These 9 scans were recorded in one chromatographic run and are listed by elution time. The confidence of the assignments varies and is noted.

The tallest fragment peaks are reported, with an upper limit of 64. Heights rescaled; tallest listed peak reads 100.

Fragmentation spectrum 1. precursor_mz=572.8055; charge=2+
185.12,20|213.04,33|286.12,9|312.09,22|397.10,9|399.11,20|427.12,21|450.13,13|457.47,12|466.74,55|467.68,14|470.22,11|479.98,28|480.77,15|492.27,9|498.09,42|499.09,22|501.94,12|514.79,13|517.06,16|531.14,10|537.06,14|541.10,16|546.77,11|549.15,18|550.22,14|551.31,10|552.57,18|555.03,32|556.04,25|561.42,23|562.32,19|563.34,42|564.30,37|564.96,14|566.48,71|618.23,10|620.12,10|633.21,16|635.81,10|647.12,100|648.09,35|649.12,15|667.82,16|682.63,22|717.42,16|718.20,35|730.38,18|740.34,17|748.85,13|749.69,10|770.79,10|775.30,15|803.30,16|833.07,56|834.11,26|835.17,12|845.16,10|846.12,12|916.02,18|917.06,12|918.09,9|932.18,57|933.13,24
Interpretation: VLVDAPDM(+15.99)IR
Est. probability: 0.95
Also possible: nothing close
Chemical formula: C49H85N13O16S
Error: +0.6 ppm
Explained intensity: 41%
Fragment ions:
ion	m/z
b2	213.04
b3	312.09
a4	399.11
b4	427.12
y8++	466.74
b5	498.09
p-H2O++	563.34
y5	647.12
y5 M+1	648.09
y6	718.20
y7	833.07
y7 M+1	834.11
y8	932.18
y8 M+1	933.13

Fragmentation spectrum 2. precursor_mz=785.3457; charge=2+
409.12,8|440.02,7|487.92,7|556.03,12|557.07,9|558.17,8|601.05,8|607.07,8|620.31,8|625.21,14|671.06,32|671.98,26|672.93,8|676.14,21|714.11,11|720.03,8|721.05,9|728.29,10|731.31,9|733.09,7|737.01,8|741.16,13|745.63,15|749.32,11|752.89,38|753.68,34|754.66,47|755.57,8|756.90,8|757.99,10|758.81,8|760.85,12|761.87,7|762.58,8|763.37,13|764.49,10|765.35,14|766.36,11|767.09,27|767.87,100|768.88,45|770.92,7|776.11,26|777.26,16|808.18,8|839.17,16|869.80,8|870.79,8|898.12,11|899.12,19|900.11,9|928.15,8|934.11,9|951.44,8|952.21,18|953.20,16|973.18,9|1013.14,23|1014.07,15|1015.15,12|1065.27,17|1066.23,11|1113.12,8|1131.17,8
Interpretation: VGADDVDNIDM(+15.99)AYR
Est. probability: 0.90
Also possible: nothing close
Chemical formula: C64H100N18O26S
Error: -0.5 ppm
Explained intensity: 20%
Fragment ions:
ion	m/z
y3	409.12
b5-H2O	440.02
y4	556.03
y5	671.06
y6-NH3	767.09
p-H2O++	776.11
y7	898.12
b9	899.12
b9 M+1	900.11
y8	1013.14
y8 M+1	1014.07

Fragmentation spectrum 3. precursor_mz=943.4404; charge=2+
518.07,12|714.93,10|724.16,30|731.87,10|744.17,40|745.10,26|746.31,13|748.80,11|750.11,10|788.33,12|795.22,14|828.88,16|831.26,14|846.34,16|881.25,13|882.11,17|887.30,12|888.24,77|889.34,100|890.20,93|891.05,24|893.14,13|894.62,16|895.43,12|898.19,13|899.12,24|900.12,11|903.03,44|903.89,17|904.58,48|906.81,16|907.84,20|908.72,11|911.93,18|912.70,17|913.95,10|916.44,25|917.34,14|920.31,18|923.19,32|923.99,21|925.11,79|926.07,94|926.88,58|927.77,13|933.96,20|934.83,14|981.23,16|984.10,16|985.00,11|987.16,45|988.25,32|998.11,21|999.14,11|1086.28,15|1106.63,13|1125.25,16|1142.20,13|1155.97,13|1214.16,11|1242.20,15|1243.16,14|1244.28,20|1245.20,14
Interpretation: FYSNC(+57.02)QVVGSPEEITR
Est. probability: 0.99
Also possible: nothing close
Chemical formula: C81H124N22O28S
Error: -0.7 ppm
Explained intensity: 23%
Fragment ions:
ion	m/z
y4	518.07
y6	744.17
y14++	788.33
y7	831.26
b7-H2O	881.25
b7-NH3	882.11
y8	888.24
b7	899.12
b7 M+1	900.12
b8-NH3	981.23
y9	987.16
y9 M+1	988.25
y10	1086.28
b10-NH3	1125.25
b10	1142.20

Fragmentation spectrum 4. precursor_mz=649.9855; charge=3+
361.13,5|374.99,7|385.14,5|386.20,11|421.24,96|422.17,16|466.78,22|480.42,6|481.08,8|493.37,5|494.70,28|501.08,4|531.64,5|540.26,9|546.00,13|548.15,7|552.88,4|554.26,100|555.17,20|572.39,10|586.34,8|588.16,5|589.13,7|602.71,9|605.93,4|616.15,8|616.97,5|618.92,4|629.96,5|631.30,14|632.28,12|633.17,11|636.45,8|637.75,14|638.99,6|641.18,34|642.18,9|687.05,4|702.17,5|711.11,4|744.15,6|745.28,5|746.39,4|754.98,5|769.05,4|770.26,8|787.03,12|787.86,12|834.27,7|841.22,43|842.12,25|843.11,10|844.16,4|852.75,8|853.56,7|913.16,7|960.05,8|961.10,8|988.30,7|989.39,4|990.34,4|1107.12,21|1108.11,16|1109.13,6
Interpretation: DGLHYNPYFPGGAIAMPK
Est. probability: 0.90
Also possible: nothing close
Chemical formula: C91H130N22O24S
Error: -0.1 ppm
Explained intensity: 43%
Fragment ions:
ion	m/z
y9++	421.24
b8++	481.08
y10++	494.70
b9++	554.26
b5	586.34
b10++	602.71
b11++	631.30
b15++	787.86
y9	841.22
y9 M+1	842.12

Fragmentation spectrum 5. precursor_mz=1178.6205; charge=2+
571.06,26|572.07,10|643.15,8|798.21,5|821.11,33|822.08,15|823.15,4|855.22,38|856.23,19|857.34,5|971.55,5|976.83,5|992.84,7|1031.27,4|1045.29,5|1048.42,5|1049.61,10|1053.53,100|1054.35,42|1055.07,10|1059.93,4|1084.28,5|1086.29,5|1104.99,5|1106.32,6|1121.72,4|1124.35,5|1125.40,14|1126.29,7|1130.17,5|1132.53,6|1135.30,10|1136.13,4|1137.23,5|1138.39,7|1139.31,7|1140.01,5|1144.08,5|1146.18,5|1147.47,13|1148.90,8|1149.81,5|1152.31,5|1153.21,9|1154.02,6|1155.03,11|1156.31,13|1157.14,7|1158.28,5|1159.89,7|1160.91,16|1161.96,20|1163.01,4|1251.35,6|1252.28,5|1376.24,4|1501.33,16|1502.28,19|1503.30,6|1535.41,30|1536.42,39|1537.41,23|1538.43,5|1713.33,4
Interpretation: LHPGGPFDPLGLANDPDQAAILK
Est. probability: 0.90
Also possible: nothing close
Chemical formula: C107H166N28O32
Error: +1.8 ppm
Explained intensity: 36%
Fragment ions:
ion	m/z
y6	643.15
b8	821.11
b8 M+1	822.08
y8	855.22
y8 M+1	856.23
b10	1031.27
y21++	1053.53
y10	1084.28
y11-NH3	1138.39
y12-NH3	1251.35
y12-NH3 M+1	1252.28
y15	1535.41

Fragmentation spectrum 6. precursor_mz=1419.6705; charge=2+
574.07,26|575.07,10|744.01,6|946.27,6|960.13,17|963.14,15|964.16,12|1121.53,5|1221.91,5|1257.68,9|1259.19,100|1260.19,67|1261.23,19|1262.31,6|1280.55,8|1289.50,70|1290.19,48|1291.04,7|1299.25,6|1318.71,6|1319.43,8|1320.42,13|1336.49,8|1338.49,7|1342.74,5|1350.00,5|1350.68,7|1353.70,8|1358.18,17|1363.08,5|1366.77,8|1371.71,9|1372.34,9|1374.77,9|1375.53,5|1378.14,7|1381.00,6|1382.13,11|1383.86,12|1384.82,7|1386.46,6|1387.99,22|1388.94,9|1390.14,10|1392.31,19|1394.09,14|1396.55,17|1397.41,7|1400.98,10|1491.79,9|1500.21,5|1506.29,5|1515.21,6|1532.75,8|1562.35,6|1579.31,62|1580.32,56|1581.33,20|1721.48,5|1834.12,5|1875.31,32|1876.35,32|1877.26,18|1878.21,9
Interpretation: LFPC(+57.02)LFGQPSSM(+15.99)VVPSDSEGLPSDQK
Est. probability: 0.90
Also possible: nothing close
Chemical formula: C124H192N30O42S2
Error: +0.4 ppm
Explained intensity: 46%
Fragment ions:
ion	m/z
y5	574.07
y5 M+1	575.07
y7	744.01
b8-NH3	946.27
y9	960.13
b8	963.14
y12	1259.19
y12 M+1	1260.19
y24-H2O++	1280.55
y24++	1289.50
y13	1358.18
b14-NH3	1562.35
b14	1579.31
b14 M+1	1580.32

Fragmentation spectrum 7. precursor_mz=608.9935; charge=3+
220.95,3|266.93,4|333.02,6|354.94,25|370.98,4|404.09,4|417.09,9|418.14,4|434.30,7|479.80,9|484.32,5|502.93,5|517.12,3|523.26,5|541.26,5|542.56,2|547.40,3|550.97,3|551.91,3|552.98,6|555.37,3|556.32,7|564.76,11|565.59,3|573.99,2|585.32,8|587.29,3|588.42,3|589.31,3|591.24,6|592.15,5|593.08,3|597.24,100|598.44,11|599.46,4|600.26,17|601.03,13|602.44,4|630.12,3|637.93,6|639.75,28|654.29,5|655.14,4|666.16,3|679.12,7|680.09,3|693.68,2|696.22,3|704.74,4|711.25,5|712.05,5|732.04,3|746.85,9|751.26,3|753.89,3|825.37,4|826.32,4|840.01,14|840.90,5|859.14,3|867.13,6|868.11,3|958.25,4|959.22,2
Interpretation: FGLVGSGIGAVSTAGFAWK
Est. probability: 0.90
Also possible: nothing close
Chemical formula: C86H129N21O23
Error: +0.9 ppm
Explained intensity: 23%
Fragment ions:
ion	m/z
y2	333.02
y3	404.09
b4	417.09
b11++	479.80
b13-H2O++	564.76
b14-H2O++ or b7-H2O	600.26
y6	679.12
y6 M+1	680.09
y15++	704.74
b17++	746.85
b18++	840.01
y8	867.13
y8 M+1	868.11
b11	958.25
b11 M+1	959.22

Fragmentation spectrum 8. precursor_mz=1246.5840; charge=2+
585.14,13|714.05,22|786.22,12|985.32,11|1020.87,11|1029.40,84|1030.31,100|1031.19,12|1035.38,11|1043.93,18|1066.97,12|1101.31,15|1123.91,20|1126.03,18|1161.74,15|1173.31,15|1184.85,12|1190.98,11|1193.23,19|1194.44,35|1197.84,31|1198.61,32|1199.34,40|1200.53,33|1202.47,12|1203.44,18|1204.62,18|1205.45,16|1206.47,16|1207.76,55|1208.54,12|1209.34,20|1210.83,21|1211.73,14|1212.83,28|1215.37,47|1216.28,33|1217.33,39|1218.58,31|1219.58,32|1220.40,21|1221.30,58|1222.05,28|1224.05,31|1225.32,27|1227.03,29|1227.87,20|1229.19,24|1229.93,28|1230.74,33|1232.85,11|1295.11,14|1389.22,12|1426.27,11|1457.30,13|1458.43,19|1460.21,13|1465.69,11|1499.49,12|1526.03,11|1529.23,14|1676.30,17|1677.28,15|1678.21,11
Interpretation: VQEAAC(+57.02)SAFATLEEEAAEELAPR
Est. probability: 0.70
Also possible: GGSTGYDNAVALPAGGRGDEEELEK (confidence 0.05); anything else (confidence 0.25)
The fragments do not clearly separate these candidates.
Fragment ions (top candidate):
ion	m/z
y5	585.14
y9	985.32
b10	1035.38

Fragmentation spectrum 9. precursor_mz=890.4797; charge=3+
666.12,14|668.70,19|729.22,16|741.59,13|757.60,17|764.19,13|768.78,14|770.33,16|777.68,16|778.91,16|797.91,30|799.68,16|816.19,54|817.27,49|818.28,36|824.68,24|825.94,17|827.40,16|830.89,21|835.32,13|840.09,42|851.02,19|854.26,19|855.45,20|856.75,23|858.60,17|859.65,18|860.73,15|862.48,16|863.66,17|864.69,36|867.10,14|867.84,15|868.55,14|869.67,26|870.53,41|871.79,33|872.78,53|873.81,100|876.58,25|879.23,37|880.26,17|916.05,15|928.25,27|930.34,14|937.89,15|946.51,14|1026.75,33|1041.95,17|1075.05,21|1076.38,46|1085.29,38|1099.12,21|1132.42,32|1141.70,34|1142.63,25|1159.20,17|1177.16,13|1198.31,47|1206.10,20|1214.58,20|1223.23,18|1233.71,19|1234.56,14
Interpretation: EISALEGVVEHGLFLGMASEVIIAGK
Est. probability: 0.90
Also possible: nothing close
Chemical formula: C120H197N29O37S
Error: +1.0 ppm
Explained intensity: 13%
Fragment ions:
ion	m/z
y13++	668.70
b14++	741.59
b15++	797.91
b21++	1085.29
b22++	1141.70
b23++	1198.31
b24++	1233.71

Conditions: Digestion of the proteins employed trypsin. The data were collected using CID fragmentation. Fragments were measured at unit resolution, so match them within 0.5 m/z.